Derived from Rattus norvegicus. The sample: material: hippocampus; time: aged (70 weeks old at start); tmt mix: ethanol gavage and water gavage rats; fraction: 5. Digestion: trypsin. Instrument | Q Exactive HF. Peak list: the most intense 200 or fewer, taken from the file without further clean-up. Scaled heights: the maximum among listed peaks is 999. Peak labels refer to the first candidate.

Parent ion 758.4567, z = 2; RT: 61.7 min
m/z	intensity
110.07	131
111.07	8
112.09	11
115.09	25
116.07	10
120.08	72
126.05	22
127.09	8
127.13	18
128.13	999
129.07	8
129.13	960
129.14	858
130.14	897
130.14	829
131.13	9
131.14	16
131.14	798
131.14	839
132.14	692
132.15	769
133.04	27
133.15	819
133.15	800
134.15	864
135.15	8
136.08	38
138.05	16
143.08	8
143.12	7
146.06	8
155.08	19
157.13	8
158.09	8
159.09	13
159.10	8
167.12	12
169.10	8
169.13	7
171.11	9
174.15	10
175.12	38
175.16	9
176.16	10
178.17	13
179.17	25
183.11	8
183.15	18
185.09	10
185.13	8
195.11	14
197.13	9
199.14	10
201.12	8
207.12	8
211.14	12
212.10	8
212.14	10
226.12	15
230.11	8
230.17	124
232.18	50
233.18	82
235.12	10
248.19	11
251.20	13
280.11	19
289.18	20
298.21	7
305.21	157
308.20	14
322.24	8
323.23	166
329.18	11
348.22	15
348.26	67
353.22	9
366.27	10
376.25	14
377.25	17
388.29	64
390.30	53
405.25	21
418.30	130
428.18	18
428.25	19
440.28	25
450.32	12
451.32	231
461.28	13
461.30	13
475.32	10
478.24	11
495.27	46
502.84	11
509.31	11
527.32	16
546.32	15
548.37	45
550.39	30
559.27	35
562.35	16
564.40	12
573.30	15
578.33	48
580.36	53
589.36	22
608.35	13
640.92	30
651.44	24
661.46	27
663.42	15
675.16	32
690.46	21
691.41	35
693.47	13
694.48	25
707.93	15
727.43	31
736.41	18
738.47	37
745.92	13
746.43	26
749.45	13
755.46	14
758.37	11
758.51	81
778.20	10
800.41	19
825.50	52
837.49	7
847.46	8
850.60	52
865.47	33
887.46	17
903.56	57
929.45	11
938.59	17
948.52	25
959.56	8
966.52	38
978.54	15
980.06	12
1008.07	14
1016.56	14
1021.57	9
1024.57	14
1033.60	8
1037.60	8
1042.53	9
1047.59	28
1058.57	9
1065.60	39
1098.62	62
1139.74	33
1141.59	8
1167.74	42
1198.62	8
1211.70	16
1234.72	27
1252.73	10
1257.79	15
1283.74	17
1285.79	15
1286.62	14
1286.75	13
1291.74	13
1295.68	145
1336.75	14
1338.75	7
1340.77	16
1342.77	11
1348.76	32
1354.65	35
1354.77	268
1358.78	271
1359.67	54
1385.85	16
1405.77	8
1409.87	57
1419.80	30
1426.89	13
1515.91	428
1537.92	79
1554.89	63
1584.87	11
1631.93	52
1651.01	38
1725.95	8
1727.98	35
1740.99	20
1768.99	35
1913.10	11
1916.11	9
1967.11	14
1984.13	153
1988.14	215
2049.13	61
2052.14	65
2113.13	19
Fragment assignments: 451.32 is y1; 550.39 is y2; 651.44 is y3; 738.47 is y4; 825.50 is y5; 938.59 is y6; 1098.62 is y7; 418.30 is b1; 578.33 is b2; 691.41 is b3; 966.52 is b6; 1065.60 is b7; 847.46 is b5-H2O; 948.52 is b6-H2O; 1047.59 is b7-H2O; 390.30 is a1; 663.42 is a3; 1037.60 is a7; 749.45 is precursor-H2O^2; 1515.91 is precursor; 133.04 is imm. C(cam); 305.21 is tag ion; 127.13 is tag reporter; 128.13 is tag reporter; 129.13 is tag reporter; 129.14 is tag reporter; 130.14 is tag reporter; 130.14 is tag reporter; 131.14 is tag reporter; 131.14 is tag reporter; 131.14 is tag reporter; 132.14 is tag reporter; 132.15 is tag reporter; 133.15 is tag reporter; 133.15 is tag reporter; 134.15 is tag reporter; 135.15 is tag reporter
Plausible peptides:
* [TMTpro]-LC[Carbamidomethyl]LSSTVK[TMTpro]: 99%
Modified residues: a TMTpro tag on the N-terminus, carbamidomethylation on C2 and a TMTpro tag on K8 | Molecular formula: C54[13C]14H120N12[15N]4O19S | Theoretical neutral mass: 1514.8987 Da | Explained intensity: 71% | Bond coverage: 7 of 7 | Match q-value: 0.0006 | Source protein: Serine/threonine-protein kinase (Ulk1, D3ZMG0) | Position in protein: 933-940 | Order not fixed by the main ion series: none
Likely also present: [TMTpro]-LK[TMTpro]PGYLEQLPGM[Oxidation]M[Oxidation]R, 3+, precursor 758.43. Ions: 175.12 is y1; 850.60 is b2; 1167.74 is b5; 1409.87 is b7; 1537.92 is b8; 1651.01 is b9